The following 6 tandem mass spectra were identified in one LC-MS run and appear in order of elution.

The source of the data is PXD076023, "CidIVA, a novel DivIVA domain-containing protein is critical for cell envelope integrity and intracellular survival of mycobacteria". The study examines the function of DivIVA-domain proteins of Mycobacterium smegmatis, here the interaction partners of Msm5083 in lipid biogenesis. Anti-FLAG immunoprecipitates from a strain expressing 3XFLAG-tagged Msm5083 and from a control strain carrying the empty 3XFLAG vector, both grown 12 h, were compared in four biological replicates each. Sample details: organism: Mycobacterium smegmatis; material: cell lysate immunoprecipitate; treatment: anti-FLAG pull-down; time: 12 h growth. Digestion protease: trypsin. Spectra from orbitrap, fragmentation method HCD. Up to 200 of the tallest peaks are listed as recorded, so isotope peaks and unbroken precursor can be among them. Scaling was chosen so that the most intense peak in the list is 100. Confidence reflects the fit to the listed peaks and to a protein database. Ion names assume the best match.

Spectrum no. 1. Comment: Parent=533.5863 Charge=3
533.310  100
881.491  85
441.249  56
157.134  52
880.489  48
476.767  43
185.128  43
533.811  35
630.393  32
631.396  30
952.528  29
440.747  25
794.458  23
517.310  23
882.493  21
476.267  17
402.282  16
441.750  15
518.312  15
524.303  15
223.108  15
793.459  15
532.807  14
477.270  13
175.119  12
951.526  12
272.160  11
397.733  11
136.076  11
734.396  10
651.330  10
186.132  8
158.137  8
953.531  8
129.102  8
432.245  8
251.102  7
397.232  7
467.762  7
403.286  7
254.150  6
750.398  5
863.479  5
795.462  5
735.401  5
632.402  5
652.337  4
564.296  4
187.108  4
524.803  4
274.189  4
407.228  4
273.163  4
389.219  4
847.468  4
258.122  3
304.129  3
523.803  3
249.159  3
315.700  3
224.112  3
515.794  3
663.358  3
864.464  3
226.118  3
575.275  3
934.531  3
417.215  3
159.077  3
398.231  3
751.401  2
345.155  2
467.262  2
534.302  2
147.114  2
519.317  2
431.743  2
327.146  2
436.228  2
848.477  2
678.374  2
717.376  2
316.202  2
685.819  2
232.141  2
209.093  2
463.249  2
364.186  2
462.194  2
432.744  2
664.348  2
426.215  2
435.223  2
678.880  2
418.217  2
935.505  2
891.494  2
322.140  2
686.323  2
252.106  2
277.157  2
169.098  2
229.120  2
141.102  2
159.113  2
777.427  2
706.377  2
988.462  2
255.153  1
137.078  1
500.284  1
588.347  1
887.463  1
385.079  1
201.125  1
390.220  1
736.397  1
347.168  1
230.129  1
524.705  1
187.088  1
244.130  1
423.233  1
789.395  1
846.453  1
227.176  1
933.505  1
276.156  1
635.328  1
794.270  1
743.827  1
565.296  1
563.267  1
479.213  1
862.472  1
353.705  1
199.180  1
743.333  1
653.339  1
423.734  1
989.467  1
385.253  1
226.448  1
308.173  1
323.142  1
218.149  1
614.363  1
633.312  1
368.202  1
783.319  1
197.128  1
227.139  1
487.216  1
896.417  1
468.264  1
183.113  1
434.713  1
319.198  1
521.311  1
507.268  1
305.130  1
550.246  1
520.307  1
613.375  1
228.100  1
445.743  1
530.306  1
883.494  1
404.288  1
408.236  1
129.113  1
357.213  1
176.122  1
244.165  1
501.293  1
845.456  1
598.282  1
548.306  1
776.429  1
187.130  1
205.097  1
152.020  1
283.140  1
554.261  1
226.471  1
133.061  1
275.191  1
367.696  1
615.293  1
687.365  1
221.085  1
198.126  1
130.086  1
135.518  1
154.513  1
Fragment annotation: imm. R (129.113), y1+ (175.119), y1+ isotope (176.122), a2+ (201.125), b2+ (229.120), y2+ (232.141), y3+ (347.168), y4+ (462.194), y10-H2O++ (554.261), y10++ (563.267), y5+ (575.275), y13++ (685.819), y13++ isotope (686.323), y14++ (743.333), b8+ (783.319), b9+ (896.417), y9+ (988.462), y9+ isotope (989.467)
Candidate: LDTGSHGDLQLDDGR
Probability correct: 0.90
Alternative assignments: none
Matched intensity: 3%
Backbone bonds with an ion: 11 of 14
Residues the ladder does not order: T3-S5, G7-D8
Looks chimeric with: LASYLDKVR [z=2] - b2+ (185.128), b3+ (272.160), y2+ (274.189), y3+ (402.282), b4+ (435.223), y4+ (517.310), b5+ (548.306), y5+ (630.393), y6+ (793.459), y7+ (880.489), y8+ (951.526)

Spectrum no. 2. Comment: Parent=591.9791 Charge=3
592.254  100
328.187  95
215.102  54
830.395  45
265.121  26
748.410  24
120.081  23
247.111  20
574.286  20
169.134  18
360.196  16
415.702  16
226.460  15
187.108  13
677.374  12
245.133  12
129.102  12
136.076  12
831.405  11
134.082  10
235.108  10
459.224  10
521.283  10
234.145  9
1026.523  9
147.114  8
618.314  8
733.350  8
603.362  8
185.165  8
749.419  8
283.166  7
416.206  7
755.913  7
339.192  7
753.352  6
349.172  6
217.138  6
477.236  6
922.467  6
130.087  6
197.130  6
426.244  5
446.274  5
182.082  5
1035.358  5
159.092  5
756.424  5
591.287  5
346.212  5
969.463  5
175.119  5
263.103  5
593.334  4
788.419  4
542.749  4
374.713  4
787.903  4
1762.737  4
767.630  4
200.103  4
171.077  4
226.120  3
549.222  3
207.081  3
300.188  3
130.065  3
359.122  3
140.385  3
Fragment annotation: y1+ (175.119), GAP internal (226.120), b7++ (339.192), b8++ (374.713), y8++ (415.702), y8++ isotope (416.206), y4+ (446.274), b5+ (521.283), y6+ (618.314), b7+ (677.374), y7+ (733.350), b8+ (748.410), b8+ isotope (749.419), y8+ (830.395), y8+ isotope (831.405), y10+ (1026.523)
Candidate: HALQAVGAPVPDGDLASR
Probability correct: 0.90
Alternative assignments: none
Matched intensity: 22%
Backbone bonds with an ion: 8 of 17
Residues the ladder does not order: H1-A5, V6-G7, P9-V10, G13-D14, L15-S17

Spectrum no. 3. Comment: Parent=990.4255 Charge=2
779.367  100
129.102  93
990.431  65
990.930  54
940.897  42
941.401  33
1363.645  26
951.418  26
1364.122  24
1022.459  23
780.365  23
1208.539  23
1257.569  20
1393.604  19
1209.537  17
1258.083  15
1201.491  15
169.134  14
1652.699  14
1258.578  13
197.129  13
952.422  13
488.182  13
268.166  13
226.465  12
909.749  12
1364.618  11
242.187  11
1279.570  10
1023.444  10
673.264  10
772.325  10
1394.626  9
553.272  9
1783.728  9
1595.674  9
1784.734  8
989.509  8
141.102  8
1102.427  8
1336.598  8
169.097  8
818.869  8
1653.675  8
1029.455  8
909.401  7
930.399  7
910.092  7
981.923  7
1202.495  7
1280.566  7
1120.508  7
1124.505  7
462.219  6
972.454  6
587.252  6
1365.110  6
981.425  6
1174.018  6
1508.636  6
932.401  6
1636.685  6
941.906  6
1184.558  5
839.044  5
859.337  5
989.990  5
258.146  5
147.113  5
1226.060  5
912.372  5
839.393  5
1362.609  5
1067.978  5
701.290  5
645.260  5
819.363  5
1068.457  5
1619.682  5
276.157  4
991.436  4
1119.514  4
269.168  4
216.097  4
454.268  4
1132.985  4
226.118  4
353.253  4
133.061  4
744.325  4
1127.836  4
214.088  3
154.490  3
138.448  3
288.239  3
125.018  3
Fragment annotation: a2+ (169.134), b2+ (197.129), TN internal (216.097), PMGSD internal (488.182), y4+ (553.272), b6+ (587.252), b8+ (701.290), b9+ (772.325), y6+ (779.367), y6+ isotope (780.365), y18-NH3++ (932.401), y18++ (940.897), y18++ isotope (941.401), y18++ 2nd isotope (941.906), y8+ (951.418), y8+ isotope (952.422), p-H2O++ (981.425), p-H2O++ isotope (981.923), p++ (990.431), p++ isotope (990.930), p++ 2nd isotope (991.436), y9+ (1022.459), b11+ (1029.455), b12-H2O+ (1068.457), b13+ (1201.491), b13+ isotope (1202.495), y10+ (1208.539), y10+ isotope (1209.537), y11+ (1279.570), y11+ isotope (1280.566), y12+ (1336.598), y13+ (1393.604), y14+ (1508.636), y15+ (1595.674), y16+ (1652.699), y17+ (1783.728), y17+ isotope (1784.734)
Candidate: VPMGSDGGAWAGDPETNYR
Probability correct: 0.90
Alternative assignments: none
Matched intensity: 55%
Backbone bonds with an ion: 13 of 18
Residues the ladder does not order: G12-D13, P14-E15, T16-R19

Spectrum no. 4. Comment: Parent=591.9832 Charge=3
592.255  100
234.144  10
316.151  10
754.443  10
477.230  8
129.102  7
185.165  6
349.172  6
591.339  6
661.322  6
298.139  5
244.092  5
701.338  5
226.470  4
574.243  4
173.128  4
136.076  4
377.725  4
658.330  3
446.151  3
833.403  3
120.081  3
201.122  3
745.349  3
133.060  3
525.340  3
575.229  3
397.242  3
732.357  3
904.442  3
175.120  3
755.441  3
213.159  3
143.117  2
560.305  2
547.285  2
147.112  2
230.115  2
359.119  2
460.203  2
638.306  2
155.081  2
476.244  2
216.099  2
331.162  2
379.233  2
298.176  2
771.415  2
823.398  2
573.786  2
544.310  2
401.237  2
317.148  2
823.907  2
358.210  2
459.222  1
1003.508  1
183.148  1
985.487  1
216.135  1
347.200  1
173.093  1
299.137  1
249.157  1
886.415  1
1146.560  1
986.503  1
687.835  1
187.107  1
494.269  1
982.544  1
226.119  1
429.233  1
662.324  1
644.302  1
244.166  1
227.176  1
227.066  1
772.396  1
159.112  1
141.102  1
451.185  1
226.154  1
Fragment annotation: y1+ (175.120), a2+ (185.165), b2+ (213.159), y4-NH3++ (230.115), y6++ (331.162), y3+ (347.200), y4-NH3+ (459.222), y4+ (476.244), y5+ (547.285), y6-NH3+ (644.302), b6+ (658.330), y6+ (661.322), y6+ isotope (662.324), y7+ (732.357), b7+ (771.415), y15-H2O++ (772.396), y8+ (833.403), y9-H2O+ (886.415), y9+ (904.442), y10-H2O+ (985.487), y10-NH3+ (986.503), y10+ (1003.508)
Candidate: LVSQTEIVATANAEATR
Probability correct: 0.99
Alternative assignments: none
Matched intensity: 16%
Backbone bonds with an ion: 11 of 16
Residues the ladder does not order: L1-V2, S3-E6, A15-T16

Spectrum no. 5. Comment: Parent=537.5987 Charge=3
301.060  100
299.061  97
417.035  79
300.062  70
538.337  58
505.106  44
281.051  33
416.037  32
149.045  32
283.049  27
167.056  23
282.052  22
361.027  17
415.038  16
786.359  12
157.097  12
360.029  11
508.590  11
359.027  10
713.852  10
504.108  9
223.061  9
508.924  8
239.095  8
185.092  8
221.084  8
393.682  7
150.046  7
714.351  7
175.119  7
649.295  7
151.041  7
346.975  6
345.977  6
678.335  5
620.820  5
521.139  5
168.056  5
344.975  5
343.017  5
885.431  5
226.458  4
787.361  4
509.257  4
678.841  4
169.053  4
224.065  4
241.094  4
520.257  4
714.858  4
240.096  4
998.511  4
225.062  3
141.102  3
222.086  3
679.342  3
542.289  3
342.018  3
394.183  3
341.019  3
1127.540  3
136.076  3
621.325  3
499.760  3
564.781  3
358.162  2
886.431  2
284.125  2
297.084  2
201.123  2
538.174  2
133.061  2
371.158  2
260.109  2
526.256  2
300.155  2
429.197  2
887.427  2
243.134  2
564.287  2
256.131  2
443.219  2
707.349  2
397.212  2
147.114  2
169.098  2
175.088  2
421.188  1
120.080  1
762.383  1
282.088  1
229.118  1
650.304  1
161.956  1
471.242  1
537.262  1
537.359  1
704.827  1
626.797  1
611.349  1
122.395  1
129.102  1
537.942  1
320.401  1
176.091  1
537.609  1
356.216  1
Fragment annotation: a2+ (157.097), y1+ (175.119), b2+ (185.092), b3+ (256.131), b4+ (371.158), y6++ (393.682), y6++ isotope (394.183), y3+ (421.188), y7++ (443.219), y8++ (499.760), y13+++ (508.590), y13+++ isotope (508.924), y13+++ 2nd isotope (509.257), y4+ (520.257), y9++ (564.287), y10++ (620.820), y10++ isotope (621.325), y5+ (649.295), y5+ isotope (650.304), y11++ (678.335), y11++ isotope (678.841), y11++ 2nd isotope (679.342), y12++ (713.852), y12++ isotope (714.351), y12++ 2nd isotope (714.858), y13++ (762.383), y6+ (786.359), y6+ isotope (787.361), y7+ (885.431), y7+ isotope (886.431), y7+ 2nd isotope (887.427), y8+ (998.511), y9+ (1127.540)
Candidate: SPADIELVHEVMDR
Probability correct: 0.90
Alternative assignments: none
Matched intensity: 16%
Backbone bonds with an ion: 12 of 13
Residues the ladder does not order: M12-D13

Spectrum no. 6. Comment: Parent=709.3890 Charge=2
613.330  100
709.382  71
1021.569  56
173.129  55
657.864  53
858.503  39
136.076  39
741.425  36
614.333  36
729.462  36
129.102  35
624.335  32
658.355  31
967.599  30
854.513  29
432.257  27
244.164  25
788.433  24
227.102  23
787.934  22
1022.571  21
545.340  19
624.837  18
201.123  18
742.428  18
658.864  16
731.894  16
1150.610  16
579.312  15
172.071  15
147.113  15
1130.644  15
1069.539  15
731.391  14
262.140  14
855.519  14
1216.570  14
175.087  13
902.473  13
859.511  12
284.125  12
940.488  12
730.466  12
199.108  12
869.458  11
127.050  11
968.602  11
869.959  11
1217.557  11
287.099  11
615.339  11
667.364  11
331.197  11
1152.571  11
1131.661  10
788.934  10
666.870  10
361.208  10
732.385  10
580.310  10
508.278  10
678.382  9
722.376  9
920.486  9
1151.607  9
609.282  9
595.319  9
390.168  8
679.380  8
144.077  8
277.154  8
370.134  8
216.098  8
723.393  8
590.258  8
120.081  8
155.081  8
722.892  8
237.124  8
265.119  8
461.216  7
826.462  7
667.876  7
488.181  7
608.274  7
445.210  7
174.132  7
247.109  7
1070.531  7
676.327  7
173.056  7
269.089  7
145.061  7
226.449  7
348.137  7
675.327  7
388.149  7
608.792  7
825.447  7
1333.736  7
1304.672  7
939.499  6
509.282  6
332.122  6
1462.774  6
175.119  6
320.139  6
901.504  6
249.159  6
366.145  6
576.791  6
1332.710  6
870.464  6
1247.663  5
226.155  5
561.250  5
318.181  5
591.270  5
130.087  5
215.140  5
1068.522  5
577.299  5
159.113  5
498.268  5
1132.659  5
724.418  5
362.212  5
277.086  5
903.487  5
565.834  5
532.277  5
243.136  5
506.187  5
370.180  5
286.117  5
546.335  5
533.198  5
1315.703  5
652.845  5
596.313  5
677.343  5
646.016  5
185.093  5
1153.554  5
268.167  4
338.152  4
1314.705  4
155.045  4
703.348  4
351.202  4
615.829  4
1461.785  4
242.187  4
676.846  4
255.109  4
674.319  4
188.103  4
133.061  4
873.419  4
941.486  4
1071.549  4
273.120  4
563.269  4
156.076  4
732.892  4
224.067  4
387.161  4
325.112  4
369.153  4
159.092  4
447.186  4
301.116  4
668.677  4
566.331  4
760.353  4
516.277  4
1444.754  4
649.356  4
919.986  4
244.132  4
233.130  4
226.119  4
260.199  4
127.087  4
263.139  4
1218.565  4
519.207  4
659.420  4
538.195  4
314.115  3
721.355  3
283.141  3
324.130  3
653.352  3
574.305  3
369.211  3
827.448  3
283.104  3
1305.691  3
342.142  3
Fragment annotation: imm. Y (136.076), y1+ (175.119), b3+ (268.167), y4+ (432.257), y5+ (545.340), y11++ (624.335), y11++ isotope (624.837), y12++ (652.845), y12++ isotope (653.352), y7+ (729.462), y7+ isotope (730.466), b7+ (760.353), y8+ (858.503), y8+ isotope (859.511), y9+ (1021.569), y9+ isotope (1022.571), y10+ (1150.610), y10+ isotope (1151.607), y11+ (1247.663)
Candidate: LGPEYEALIGTVR
Probability correct: 0.99
Alternative assignments: none
Matched intensity: 17%
Backbone bonds with an ion: 10 of 12
Residues the ladder does not order: G10-V12
Looks chimeric with: TVM(+15.99)ENFVAFVDK [z=2] - y1+ (147.113), b2+ (201.123), y2+ (262.140), y3+ (361.208), y4+ (508.278), y5+ (579.312), y6+ (678.382), y7+ (825.447), y8+ (939.499)